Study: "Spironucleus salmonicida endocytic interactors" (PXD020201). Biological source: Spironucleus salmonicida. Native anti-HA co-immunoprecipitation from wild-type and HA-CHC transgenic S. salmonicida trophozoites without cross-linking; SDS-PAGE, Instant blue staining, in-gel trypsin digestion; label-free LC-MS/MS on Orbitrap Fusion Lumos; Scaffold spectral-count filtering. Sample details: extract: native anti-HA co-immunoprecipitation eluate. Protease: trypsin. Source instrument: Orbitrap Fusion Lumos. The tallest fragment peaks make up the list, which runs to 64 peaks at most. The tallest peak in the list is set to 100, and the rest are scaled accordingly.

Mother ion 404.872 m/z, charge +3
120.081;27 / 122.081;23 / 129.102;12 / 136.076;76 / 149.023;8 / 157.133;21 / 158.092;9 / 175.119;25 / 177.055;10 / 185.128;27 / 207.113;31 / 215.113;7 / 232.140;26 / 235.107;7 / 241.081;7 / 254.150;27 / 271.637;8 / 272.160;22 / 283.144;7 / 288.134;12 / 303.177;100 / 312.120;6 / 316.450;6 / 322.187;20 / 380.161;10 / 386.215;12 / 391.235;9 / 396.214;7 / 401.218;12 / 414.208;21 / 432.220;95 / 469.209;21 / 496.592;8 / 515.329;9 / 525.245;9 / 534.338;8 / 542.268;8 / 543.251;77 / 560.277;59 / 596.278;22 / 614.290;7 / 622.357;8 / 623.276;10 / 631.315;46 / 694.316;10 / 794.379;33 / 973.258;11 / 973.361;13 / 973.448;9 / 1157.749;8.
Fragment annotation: 175.119 -> y1 +R; 232.140 -> y2 +G; 303.177 -> y3 +A; 432.220 -> y4 +E; 560.277 -> y5 +Q; 631.315 -> y6 +A; 794.379 -> y7 +Y; 185.128 -> b2 +IA; 272.160 -> b3 +S; 158.092 -> y1-17; 215.113 -> y2-17; 414.208 -> y4-18; 542.268 -> y5-18; 543.251 -> y5-17; 271.637 -> y5-18(2+); 614.290 -> y6-17; 254.150 -> b3-18; 401.218 -> b4-18; 157.133 -> a2; 207.113 -> int. SF-28; 235.107 -> int. SF; 469.209 -> int. ASFY; 120.081 -> immonium F; 136.076 -> immonium Y
ID: IASFYAQEAGR
Estimated probability: 0.99
Formula: C54H81N15O17
Matched intensity: 74%
Bond coverage: 9 of 10
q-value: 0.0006
Protein match: Clathrin heavy chain (SS50377_14164, V6LQ88)
Position in protein: 665-675
Taxon: Spironucleus salmonicida
Precursor neutral mass: 1211.594 Da
Stretches of unproven order: I1-A2